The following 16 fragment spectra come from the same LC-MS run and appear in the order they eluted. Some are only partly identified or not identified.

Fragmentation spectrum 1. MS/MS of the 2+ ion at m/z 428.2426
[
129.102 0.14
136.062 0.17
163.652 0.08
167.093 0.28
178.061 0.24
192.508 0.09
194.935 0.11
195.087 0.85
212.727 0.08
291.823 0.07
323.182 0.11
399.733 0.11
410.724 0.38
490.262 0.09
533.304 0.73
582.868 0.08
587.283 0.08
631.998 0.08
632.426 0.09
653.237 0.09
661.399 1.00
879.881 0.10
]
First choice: GHKGLTSR
Match probability: 70%
Ions assigned: 167.093 (a2), 195.087 (b2), 323.182 (b3), 399.733 (y7^2), 533.304 (y5), 661.399 (y6)

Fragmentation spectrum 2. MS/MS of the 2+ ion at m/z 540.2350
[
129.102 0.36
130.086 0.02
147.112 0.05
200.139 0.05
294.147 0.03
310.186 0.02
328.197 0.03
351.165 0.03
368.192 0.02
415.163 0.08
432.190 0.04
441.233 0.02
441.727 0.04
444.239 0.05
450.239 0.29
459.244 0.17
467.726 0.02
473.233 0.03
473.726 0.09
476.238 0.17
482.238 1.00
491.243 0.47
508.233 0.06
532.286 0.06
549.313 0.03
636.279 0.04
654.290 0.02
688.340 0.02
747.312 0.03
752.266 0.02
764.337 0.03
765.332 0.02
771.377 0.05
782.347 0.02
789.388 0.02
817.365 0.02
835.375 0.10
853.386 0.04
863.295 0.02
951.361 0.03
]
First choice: KAQGFS[+79.9663]SM[+15.9949]K
Match probability: 55%
Alternative assignments: KAQGFSS[+79.9663]M[+15.9949]K 45%
Positional isomers that this scan does not fully resolve.
Ions assigned for the first candidate: 129.102 (y1-H2O), 130.086 (y1-NH3), 147.112 (y1), 200.139 (b2), 294.147 (y2), 310.186 (b3-H2O), 328.197 (b3), 368.192 (b4-NH3), 491.243 (p-H3PO4^2), 508.233 (p-CH4SO^2), 532.286 (b5), 654.290 (y6-H3PO4), 688.340 (b7-H3PO4), 752.266 (y6), 782.347 (y7-H3PO4), 835.375 (b8-H3PO4), 853.386 (y8-H3PO4), 863.295 (y7-NH3), 951.361 (y8)

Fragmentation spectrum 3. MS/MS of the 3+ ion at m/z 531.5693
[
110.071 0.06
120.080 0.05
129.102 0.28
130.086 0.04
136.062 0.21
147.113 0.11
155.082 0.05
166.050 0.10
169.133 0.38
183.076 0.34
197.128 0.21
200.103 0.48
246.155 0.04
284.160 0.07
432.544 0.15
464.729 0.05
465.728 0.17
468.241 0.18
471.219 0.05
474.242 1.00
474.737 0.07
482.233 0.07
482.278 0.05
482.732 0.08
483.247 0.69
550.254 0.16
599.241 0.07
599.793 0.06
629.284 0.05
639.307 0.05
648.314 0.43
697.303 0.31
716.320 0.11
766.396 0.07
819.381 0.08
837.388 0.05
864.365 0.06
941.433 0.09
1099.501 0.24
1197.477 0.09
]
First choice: AQPVSAGS[+79.9663]VSSEHEK
Match probability: 95%
Modifications: phosphorylation on S8
Theoretical neutral mass: 1591.6879 Da
Ions assigned: 110.071 (H immonium), 129.102 (y1-H2O), 130.086 (y1-NH3), 147.113 (y1), 169.133 (internal-PV-CO), 183.076 (b2-NH3), 197.128 (internal-PV), 200.103 (b2), 284.160 (internal-PVS), 471.219 (y9-H3PO4^2), 550.254 (y11-H3PO4^2), 599.241 (y11^2), 599.793 (y12-H3PO4^2), 629.284 (y5), 648.314 (y13-H3PO4^2), 697.303 (y13^2), 716.320 (y6), 941.433 (y9-H3PO4), 1099.501 (y11-H3PO4), 1197.477 (y11)

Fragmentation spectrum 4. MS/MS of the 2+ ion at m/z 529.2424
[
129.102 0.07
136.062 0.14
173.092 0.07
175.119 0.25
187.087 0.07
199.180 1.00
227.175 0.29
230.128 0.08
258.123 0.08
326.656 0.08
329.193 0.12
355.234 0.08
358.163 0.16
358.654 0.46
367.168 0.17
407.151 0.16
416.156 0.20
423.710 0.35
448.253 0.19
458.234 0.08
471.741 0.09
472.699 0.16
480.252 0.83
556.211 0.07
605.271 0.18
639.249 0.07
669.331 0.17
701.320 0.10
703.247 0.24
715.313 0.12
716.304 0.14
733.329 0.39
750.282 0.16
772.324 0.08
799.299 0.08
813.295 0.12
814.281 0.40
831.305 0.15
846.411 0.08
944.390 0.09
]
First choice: LLQM[+15.9949]ET[+79.9663]AR
Match probability: 75%
Ions assigned: 175.119 (y1), 199.180 (a2), 227.175 (b2), 329.193 (y3-H3PO4), 355.234 (b3), 367.168 (y6-H3PO4^2), 407.151 (y6-H2O^2), 416.156 (y6^2), 423.710 (y7-H3PO4^2), 458.234 (y4-H3PO4), 472.699 (y7^2), 480.252 (p-H3PO4^2), 556.211 (y4), 605.271 (y5-H3PO4), 639.249 (y5-CH4SO), 703.247 (y5), 733.329 (y6-H3PO4), 813.295 (y6-H2O), 814.281 (y6-NH3), 831.305 (y6), 846.411 (y7-H3PO4), 944.390 (y7)

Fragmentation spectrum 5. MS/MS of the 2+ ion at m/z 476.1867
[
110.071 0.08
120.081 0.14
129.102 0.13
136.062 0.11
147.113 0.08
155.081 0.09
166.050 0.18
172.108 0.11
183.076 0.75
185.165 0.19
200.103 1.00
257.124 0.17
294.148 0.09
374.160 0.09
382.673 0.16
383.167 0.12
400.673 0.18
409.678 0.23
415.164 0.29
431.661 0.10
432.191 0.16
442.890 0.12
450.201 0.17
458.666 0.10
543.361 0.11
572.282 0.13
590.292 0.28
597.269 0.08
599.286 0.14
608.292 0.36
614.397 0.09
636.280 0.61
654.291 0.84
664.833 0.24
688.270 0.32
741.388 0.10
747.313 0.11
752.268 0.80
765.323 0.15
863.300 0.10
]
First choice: AQGFSS[+79.9663]M[+15.9949]K
Match probability: 60%
Alternative assignments: AQGFS[+79.9663]SM[+15.9949]K 40%
Positional isomers that this scan does not fully resolve.
Ions assigned for the first candidate: 120.081 (F immonium), 129.102 (y1-H2O), 147.113 (y1), 172.108 (a2), 183.076 (b2-NH3), 200.103 (b2), 257.124 (b3), 294.148 (y2), 431.661 (y7-H2O^2), 450.201 (y4-H3PO4), 597.269 (y5-H3PO4), 654.291 (y6-H3PO4), 688.270 (y6-CH4SO), 752.268 (y6), 863.300 (y7-NH3)

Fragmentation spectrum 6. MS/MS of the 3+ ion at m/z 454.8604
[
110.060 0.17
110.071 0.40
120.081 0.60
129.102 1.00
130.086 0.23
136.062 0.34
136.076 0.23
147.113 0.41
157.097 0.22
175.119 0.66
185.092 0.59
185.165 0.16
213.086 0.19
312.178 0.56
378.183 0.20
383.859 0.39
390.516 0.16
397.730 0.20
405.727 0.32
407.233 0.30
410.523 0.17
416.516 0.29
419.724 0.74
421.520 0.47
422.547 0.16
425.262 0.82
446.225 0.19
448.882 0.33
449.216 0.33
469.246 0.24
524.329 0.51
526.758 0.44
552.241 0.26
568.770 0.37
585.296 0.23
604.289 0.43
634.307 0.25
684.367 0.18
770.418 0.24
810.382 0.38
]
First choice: DPDDS[+79.9663]TQVIHR
Match probability: 65%
Alternative assignments: DPDDST[+79.9663]QVIHR 30%
Positional isomers that this scan does not fully resolve.
Ions assigned for the first candidate: 110.071 (H immonium), 175.119 (y1), 185.092 (a2), 213.086 (b2), 312.178 (y2), 416.516 (y10^3), 425.262 (y3), 469.246 (y8-H3PO4^2), 524.329 (y4), 526.758 (y9-H3PO4^2)

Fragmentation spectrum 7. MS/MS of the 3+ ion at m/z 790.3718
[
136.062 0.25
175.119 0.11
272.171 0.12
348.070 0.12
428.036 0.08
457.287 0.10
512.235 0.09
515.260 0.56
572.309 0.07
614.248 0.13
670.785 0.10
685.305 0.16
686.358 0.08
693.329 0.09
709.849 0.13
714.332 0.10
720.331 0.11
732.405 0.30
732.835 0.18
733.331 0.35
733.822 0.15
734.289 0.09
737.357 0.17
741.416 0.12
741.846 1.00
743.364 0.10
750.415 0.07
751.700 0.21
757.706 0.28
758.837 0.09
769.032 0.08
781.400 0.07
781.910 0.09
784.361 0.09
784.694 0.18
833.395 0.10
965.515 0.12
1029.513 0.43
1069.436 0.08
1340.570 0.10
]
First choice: LDGTS[+79.9663]DKTGTGNLPVM[+15.9949]NDGKPR
Match probability: 25%
Alternative assignments: LDGT[+79.9663]SDKTGTGNLPVM[+15.9949]NDGKPR 25%; LDGTSDKT[+79.9663]GTGNLPVM[+15.9949]NDGKPR 20%; LDGTSDKTGT[+79.9663]GNLPVM[+15.9949]NDGKPR 20%
Positional isomers that this scan does not fully resolve.
Ions assigned for the first candidate: 175.119 (y1), 272.171 (y2), 457.287 (y4), 515.260 (y9^2), 572.309 (y5), 614.248 (b12^2), 670.785 (b13^2), 686.358 (y6), 714.332 (y20^3), 757.706 (p-H3PO4^3), 769.032 (p-CH4SO^3), 784.361 (p-H2O^3), 784.694 (p-NH3^3), 833.395 (y7), 965.515 (y9-CH4SO), 1029.513 (y9), 1340.570 (b13)

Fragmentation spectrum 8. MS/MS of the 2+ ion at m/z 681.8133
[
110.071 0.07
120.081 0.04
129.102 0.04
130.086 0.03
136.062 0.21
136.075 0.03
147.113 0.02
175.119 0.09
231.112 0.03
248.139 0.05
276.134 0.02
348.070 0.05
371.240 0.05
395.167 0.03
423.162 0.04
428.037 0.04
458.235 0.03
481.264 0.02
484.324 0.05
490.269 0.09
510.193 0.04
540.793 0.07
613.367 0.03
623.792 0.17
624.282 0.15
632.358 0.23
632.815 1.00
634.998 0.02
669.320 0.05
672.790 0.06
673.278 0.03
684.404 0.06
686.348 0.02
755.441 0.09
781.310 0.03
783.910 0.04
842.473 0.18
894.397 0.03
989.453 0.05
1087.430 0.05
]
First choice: S[+79.9663]DTHSAAELPVR
Match probability: 85%
Modifications: phosphorylation on S1
Theoretical neutral mass: 1361.5977 Da
Ions assigned: 110.071 (H immonium), 175.119 (y1), 371.240 (y3), 423.162 (b4-H3PO4), 481.264 (y9-H2O^2), 484.324 (y4), 490.269 (y9^2), 510.193 (b5-H3PO4), 540.793 (y10^2), 613.367 (y5), 632.815 (p-H3PO4^2), 684.404 (y6), 755.441 (y7), 781.310 (b8-H3PO4), 842.473 (y8), 894.397 (b9-H3PO4)

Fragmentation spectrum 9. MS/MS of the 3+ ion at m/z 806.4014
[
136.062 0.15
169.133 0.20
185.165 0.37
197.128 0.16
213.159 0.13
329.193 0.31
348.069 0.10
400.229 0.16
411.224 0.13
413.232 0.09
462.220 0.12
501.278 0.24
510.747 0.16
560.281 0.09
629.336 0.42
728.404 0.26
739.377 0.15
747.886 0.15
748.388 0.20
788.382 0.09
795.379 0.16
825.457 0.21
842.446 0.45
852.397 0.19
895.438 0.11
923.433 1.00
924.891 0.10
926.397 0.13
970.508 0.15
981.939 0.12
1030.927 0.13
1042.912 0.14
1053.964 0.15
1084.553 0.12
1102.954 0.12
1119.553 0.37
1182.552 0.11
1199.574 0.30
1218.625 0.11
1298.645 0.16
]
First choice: TRLT[+79.9663]TAAGAPVVDNQNVQTAGPR
Match probability: 45%
Alternative assignments: TRLTT[+79.9663]AAGAPVVDNQNVQTAGPR 40%; T[+79.9663]RLTTAAGAPVVDNQNVQTAGPR 10%
Positional isomers that this scan does not fully resolve.
Ions assigned for the first candidate: 169.133 (internal-PV-CO), 197.128 (internal-PV), 329.193 (y3), 400.229 (y4), 411.224 (internal-PVVD), 413.232 (b9-H3PO4^2), 462.220 (b9^2), 501.278 (y5), 510.747 (b10^2), 560.281 (b11^2), 629.336 (y6), 728.404 (y7), 747.886 (y14^2), 748.388 (y14^2+i), 788.382 (b15^2), 795.379 (b7), 825.457 (b9-H3PO4), 842.446 (y8), 852.397 (b8), 895.438 (a9), 923.433 (b9), 970.508 (y9), 1084.553 (y10), 1119.553 (b11), 1182.552 (y11-NH3), 1199.574 (y11), 1218.625 (b12), 1298.645 (y12)

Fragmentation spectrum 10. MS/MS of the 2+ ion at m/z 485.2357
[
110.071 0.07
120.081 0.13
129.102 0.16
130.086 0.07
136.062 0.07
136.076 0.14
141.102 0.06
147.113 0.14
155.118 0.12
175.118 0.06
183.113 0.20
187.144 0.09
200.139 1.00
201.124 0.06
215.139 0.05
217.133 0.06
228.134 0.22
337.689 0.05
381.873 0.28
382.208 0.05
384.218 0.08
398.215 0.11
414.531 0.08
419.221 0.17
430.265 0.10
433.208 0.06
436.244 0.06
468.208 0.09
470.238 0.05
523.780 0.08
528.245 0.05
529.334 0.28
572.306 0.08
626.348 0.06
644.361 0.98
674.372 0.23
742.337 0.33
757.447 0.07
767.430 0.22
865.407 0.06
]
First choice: NLDVS[+79.9663]TLK
Match probability: 65%
Alternative assignments: NLDVST[+79.9663]LK 30%
Positional isomers that this scan does not fully resolve.
Ions assigned for the first candidate: 129.102 (y1-H2O), 130.086 (y1-NH3), 147.113 (y1), 187.144 (internal-TL-CO), 200.139 (a2), 215.139 (internal-TL), 228.134 (b2), 430.265 (y4-H3PO4), 436.244 (p-H3PO4^2), 528.245 (y4), 529.334 (y5-H3PO4), 644.361 (y6-H3PO4), 742.337 (y6), 757.447 (y7-H3PO4)

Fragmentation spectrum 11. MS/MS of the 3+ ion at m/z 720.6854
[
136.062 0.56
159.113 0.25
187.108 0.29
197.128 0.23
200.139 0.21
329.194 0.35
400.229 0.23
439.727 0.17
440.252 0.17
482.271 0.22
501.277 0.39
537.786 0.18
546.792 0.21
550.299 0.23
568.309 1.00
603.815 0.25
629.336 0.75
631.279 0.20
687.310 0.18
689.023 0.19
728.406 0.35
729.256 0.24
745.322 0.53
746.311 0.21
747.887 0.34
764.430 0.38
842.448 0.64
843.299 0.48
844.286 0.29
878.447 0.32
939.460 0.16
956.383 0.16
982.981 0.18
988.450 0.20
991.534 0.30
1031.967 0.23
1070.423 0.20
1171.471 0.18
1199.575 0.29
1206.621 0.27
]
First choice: LT[+79.9663]TAAGAPVVDNQNVQTAGPR
Match probability: 75%
Alternative assignments: LTT[+79.9663]AAGAPVVDNQNVQTAGPR 25%
Positional isomers that this scan does not fully resolve.
Ions assigned for the first candidate: 197.128 (b2-H3PO4), 329.194 (y3), 400.229 (y4), 440.252 (b5-H3PO4), 501.277 (y5), 568.309 (b7-H3PO4), 629.336 (y6), 728.406 (y7), 745.322 (b8-H2O), 747.887 (y14^2), 764.430 (b9-H3PO4), 842.448 (y8), 1199.575 (y11)

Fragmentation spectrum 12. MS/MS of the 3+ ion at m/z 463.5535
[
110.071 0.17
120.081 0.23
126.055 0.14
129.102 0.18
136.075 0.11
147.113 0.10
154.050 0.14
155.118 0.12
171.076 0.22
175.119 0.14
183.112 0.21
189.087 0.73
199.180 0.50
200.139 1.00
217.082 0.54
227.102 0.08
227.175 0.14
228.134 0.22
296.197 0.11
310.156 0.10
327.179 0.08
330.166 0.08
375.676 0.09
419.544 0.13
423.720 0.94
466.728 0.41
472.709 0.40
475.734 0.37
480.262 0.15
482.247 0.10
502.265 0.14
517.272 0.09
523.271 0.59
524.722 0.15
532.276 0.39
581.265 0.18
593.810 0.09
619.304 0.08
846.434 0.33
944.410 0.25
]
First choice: NLLSLMHHS[+79.9663]TR
Match probability: 50%
Alternative assignments: NLLSLMHHST[+79.9663]R 45%
Positional isomers that this scan does not fully resolve.
Ions assigned for the first candidate: 110.071 (H immonium), 175.119 (y1), 200.139 (a2), 228.134 (b2), 310.156 (y5-H3PO4^2), 375.676 (y6-H3PO4^2), 475.734 (y8-H3PO4^2), 482.247 (y4-H3PO4), 524.722 (y8^2), 532.276 (y9-H3PO4^2), 581.265 (y9^2), 619.304 (y5-H3PO4)

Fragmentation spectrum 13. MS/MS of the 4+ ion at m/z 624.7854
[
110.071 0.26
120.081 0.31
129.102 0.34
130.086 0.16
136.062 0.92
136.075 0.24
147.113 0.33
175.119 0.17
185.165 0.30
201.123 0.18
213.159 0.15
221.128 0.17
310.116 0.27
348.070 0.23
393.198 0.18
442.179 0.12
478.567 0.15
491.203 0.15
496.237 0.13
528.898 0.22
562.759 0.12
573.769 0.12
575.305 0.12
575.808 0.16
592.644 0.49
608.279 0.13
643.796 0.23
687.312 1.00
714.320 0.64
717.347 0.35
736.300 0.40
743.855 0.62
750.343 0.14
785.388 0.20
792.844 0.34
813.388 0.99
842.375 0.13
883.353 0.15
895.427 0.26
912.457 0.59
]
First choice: TFHAEAGVVISAS[+79.9663]HNPHDDNGIK
Match probability: 90%
Modifications: phosphorylation on S13
Theoretical neutral mass: 2495.1231 Da
Ions assigned: 110.071 (H immonium), 120.081 (F immonium), 129.102 (y1-H2O), 130.086 (y1-NH3), 147.113 (y1), 185.165 (internal-VI-CO), 201.123 (internal-IS), 213.159 (internal-VI), 221.128 (a2), 491.203 (y13^3), 496.237 (y9-H2O^2), 528.898 (y14^3), 562.759 (y21^4), 573.769 (y10^2), 608.279 (y11-H3PO4^2), 643.796 (y12-H3PO4^2), 687.312 (y13-H3PO4^2), 714.320 (b7), 736.300 (y13^2), 743.855 (y14-H3PO4^2), 785.388 (a8), 792.844 (y14^2), 813.388 (b8), 842.375 (y15^2), 895.427 (y8), 912.457 (b9)

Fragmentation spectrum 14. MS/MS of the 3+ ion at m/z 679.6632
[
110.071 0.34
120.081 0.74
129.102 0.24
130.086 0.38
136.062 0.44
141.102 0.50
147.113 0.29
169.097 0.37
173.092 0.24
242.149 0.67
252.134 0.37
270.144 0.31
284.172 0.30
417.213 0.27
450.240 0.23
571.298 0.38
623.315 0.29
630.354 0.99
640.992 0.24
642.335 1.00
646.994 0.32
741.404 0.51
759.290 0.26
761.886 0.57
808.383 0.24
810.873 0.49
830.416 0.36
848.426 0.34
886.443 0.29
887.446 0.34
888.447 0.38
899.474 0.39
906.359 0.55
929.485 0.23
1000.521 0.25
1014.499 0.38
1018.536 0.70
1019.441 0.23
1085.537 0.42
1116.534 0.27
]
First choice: EAPLHVSNVAIFNT[+79.9663]ETSK
Match probability: 45%
Alternative assignments: EAPLHVSNVAIFNTET[+79.9663]SK 30%; EAPLHVSNVAIFNTETS[+79.9663]K 15%
Positional isomers that this scan does not fully resolve.
Ions assigned for the first candidate: 110.071 (H immonium), 120.081 (F immonium), 129.102 (y1-H2O), 130.086 (y1-NH3), 147.113 (y1), 173.092 (a2), 270.144 (a3), 646.994 (p-H3PO4^3), 759.290 (y6), 808.383 (y7-H3PO4), 830.416 (b8-H2O), 848.426 (b8), 906.359 (y7), 929.485 (b9-H2O), 1000.521 (b10-H2O), 1018.536 (b10), 1019.441 (y8)

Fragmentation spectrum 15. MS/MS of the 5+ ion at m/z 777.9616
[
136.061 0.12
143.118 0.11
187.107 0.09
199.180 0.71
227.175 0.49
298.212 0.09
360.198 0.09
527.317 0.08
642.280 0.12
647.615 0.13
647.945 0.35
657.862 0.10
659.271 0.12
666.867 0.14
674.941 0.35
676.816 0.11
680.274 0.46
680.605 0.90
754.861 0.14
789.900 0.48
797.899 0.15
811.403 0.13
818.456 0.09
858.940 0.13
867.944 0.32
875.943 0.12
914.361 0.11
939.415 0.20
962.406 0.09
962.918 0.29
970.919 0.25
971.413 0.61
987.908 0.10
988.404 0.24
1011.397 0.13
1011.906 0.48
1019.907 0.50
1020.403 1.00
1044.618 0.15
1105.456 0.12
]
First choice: LLATQPHGLISGSGMDVGLPDGQM[+15.9949]GNS[+79.9663]EVGHM[+15.9949]NLGAGR
Match probability: 80%
Alternative assignments: LLATQPHGLISGSGM[+15.9949]DVGLPDGQMGNS[+79.9663]EVGHM[+15.9949]NLGAGR 5%
Positional isomers that this scan does not fully resolve.
Ions assigned for the first candidate: 199.180 (a2), 227.175 (b2), 298.212 (b3), 360.198 (y4), 527.317 (b5), 657.862 (b14-H2O^2), 666.867 (b14^2), 680.274 (y19^3), 680.605 (y19^3+i), 789.900 (b16^2), 818.456 (b8), 858.940 (b18-H2O^2), 867.944 (b18^2), 970.919 (y19-H3PO4^2), 987.908 (y19-CH4SO^2), 1011.397 (y19-NH3^2), 1019.907 (y19^2), 1020.403 (y19^2+i), 1044.618 (b10)

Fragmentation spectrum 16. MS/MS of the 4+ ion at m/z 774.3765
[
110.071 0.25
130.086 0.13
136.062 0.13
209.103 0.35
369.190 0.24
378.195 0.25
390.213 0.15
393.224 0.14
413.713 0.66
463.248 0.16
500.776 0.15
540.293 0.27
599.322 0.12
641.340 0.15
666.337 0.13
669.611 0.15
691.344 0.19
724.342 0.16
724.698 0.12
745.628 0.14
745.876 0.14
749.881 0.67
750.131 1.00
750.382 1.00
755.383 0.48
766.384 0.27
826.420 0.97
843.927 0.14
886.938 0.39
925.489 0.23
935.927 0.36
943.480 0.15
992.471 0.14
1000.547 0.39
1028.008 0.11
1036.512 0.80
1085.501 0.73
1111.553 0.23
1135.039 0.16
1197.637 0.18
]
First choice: unidentified

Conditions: Species sampled: Pseudomonas aeruginosa PAO1. LB cultures with L-arabinose induction; urea lysis, trypsin digestion, reduction/alkylation, phosphopeptide enrichment; nano-LC (EASY-nLC 1000, 15 cm C18) with data-dependent MS/MS on Q Exactive Plus/HF; MaxQuant search. Sample conditions: strain: PAO1; genotype: overexpression of pfkA-pfkB-pfpC (KKP) from pHERD20T; treatment: L-arabinose induction; medium: LB with ampicillin. The protease used was trypsin. Spectra were acquired by HCD fragmentation; the instrument was Q Exactive HF.